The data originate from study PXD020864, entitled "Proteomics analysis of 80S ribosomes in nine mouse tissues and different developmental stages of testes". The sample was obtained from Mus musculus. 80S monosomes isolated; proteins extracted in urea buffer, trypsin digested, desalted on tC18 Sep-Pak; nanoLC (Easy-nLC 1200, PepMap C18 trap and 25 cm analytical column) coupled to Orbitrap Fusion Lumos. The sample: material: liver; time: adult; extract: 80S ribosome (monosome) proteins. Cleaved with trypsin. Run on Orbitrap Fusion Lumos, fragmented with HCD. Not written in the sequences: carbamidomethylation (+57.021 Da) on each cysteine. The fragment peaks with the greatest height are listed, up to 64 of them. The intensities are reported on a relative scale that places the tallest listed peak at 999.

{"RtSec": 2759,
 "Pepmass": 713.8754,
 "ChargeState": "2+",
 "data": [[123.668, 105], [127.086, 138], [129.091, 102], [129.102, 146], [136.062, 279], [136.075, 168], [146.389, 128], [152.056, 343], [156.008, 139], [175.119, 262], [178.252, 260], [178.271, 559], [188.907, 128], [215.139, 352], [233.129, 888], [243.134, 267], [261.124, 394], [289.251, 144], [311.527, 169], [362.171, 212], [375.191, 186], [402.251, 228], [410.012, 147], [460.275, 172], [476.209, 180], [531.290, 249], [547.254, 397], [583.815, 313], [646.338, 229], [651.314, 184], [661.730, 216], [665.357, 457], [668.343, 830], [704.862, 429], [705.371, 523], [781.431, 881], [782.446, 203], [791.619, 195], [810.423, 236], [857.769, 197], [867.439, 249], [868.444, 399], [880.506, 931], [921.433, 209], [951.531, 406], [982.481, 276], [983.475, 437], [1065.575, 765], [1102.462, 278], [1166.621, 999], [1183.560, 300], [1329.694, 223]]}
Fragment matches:
  175.12 y1
  402.25 y3
  531.29 y4
  668.34 y5
  781.43 y6
  880.51 y7
  951.53 y8
  1065.58 y9
  1166.62 y10
  583.82 y10 2+
  1329.69 y11
  665.36 y11 2+
  261.12 b2
  362.17 b3
  476.21 b4
  547.25 b5
  651.31 y5-NH3
  233.13 a2
  704.86 precursor-H2O 2+
  705.37 precursor-NH3 2+
  136.08 immonium Y
Top hit: PYTNAVIHEVQR - 99%
Calculated mass: 1425.7365 Da
Bond coverage: 10 of 11
Observed mass: 1425.736 Da
Specificity: one end was not made by the enzyme